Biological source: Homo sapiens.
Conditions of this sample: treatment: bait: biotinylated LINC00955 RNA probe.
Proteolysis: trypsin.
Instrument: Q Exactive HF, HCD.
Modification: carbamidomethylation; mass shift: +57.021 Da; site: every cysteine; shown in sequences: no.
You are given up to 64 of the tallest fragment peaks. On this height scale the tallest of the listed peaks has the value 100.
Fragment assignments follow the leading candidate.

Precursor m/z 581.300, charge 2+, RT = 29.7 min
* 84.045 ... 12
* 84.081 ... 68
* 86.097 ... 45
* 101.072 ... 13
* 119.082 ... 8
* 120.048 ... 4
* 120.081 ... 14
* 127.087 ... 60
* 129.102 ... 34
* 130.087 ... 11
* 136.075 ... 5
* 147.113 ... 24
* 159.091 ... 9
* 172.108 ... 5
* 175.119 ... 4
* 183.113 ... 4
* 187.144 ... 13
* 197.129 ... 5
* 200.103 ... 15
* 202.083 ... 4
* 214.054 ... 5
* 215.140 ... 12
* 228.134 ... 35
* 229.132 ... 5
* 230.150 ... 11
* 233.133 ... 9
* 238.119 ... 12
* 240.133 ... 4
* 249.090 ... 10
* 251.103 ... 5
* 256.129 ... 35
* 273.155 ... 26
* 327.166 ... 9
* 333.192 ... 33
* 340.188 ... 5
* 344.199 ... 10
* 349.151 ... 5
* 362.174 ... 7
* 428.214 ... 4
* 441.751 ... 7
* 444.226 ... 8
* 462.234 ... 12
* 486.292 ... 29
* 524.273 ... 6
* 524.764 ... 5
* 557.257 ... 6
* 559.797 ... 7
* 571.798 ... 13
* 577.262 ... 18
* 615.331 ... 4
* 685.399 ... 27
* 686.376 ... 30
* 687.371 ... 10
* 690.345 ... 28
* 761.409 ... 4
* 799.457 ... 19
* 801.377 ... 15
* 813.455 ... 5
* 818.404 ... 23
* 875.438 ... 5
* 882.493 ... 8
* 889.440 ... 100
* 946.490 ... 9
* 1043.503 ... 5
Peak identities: 147.113 = y1 +K, 333.192 = y2 +W, 462.234 = y3 +E, 577.262 = y4 +D, 690.345 = y5 +L, 818.404 = y6 +Q, 889.440 = y7 +A, 273.155 = b2 +TK[Carbamyl], 129.102 = y1-H2O, 130.087 = y1-NH3, 444.226 = y3-H2O, 801.377 = y6-NH3, 256.129 = b2-NH3, 327.166 = b3-NH3, 172.108 = int. AQ-CO, 200.103 = int. AQ, 428.214 = int. AQLD, 84.045 = imm(E-H2O), 84.081 = imm(K-NH3), 86.097 = imm(L/I), 101.072 = imm(Q), 159.091 = imm(W)
ID: TK[Carbamyl]AQLDEWK 90%
Mods: carbamylation on K2
Bond coverage: 7 of 8
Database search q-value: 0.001
From protein: RNA-binding protein 25 (RBM25, P49756)
Residues: 165-173
Measured neutral mass: 1160.585 Da
Stretches of unproven order: T1-K2